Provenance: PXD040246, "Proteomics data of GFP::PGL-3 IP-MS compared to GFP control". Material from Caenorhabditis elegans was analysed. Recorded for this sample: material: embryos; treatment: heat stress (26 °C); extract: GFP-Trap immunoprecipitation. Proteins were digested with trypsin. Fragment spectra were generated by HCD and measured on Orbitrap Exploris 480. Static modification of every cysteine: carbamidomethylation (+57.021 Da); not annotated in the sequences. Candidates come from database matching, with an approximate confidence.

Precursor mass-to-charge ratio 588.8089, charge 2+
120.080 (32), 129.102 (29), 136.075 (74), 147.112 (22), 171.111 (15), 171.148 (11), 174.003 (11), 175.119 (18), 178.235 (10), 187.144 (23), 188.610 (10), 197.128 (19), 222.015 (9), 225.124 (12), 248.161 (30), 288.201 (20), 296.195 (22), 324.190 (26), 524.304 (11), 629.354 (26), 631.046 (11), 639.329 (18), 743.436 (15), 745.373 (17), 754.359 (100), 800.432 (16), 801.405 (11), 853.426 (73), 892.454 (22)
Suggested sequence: (pyro)-QLVVDDYLTK [confident, 99%]
Modifications: cyclisation to pyroglutamate on the N-terminus
Monoisotopic mass: 1175.6074 Da
Intensity explained: 61%
Taxon: Caenorhabditis elegans
Neutral mass: 1175.603 Da
Assignments: y1-H2O at 129.102; immonium Y at 136.075; y1 at 147.112; a2 at 197.128; b2 at 225.124; y2 at 248.161; a3 at 296.195; b3 at 324.190; y4 at 524.304; y5 at 639.329; y6 at 754.359; y7 at 853.426